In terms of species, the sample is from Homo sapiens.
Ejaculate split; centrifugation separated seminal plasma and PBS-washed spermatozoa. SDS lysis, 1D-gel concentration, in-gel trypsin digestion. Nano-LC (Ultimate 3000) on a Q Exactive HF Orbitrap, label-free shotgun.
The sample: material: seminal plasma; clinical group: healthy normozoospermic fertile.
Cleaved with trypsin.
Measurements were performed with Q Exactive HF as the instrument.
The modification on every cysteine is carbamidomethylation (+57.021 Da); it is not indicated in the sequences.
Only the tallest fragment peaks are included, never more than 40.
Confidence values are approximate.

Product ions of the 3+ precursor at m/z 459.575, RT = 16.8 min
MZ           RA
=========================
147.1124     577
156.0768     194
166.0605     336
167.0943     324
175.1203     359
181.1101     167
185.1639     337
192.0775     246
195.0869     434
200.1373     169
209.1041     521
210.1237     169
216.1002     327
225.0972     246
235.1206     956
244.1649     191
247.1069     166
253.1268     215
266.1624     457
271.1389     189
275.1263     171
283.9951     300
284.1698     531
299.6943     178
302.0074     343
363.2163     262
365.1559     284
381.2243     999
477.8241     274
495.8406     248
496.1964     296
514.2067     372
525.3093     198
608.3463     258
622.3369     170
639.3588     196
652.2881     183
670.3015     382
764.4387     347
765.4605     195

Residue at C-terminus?
K, lysine.

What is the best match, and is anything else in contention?
AHSSMVGVNLPHK (prob. 99%)

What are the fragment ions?
147.11 [y1]; 181.11 [a2]; 209.10 [b2]; 266.16 [y2-H2O]; 271.14 [int(GVN)]; 284.17 [y2]; 365.16 [b4-H2O]; 381.22 [y3]; 496.20 [b5-H2O]; 514.21 [b5]; 608.35 [y5]; 652.29 [b7-H2O]; 670.30 [b7]; 764.44 [y7]

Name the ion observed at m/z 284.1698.
Peak m/z 284.1698 -> y2: the last 2 residues (HK), charge 1+.

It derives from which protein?
Phosphoglycerate kinase 2 (PGK2, P07205), residues 172 to 184.

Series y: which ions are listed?
y1, y2, y3, y5 and y7.